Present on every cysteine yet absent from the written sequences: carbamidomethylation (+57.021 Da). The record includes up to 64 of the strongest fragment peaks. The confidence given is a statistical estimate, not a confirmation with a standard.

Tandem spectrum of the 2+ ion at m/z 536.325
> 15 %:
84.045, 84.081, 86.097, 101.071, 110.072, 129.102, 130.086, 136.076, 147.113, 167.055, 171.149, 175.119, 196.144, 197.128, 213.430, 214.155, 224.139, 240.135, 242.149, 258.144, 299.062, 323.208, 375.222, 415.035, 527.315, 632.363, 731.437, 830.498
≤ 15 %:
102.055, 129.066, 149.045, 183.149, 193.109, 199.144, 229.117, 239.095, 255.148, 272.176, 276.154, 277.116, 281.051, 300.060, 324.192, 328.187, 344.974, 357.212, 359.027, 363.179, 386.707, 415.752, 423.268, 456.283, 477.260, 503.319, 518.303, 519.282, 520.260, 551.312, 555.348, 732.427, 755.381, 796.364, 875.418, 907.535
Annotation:
ion	m/z
y1 +K	147.113
y2 +E	276.154
y3 +V	375.222
y4 +K	503.319
y5 +E	632.363
y6 +V	731.437
y7 +V	830.498
y7 2+	415.752
b2 +QI	242.149
y1-H2O	129.102
y1-NH3	130.086
y2-H2O	258.144
y3-H2O	357.212
b2-H2O	224.139
b3-H2O	323.208
b3-NH3	324.192
b4-NH3	423.268
b5-H2O	551.312
b8-H2O	907.535
a1	101.071
a2	214.155
prec-H2O 2+	527.315
int(VVE)	328.187
int(VVEK)	456.283
Imm-E-H2O	84.045
Imm-K-NH3	84.081
Imm-L/I	86.097
Imm-E	102.055
Peptide call: QIVVEKVEK
Confidence: 99%
Bond coverage: 7 of 8 | Order taken from the database: Q1-I2

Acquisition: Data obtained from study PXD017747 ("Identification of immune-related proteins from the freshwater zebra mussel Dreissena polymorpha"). Species sampled: Dreissena polymorpha. Protease for the digest: trypsin. MS instrument: Q Exactive HF.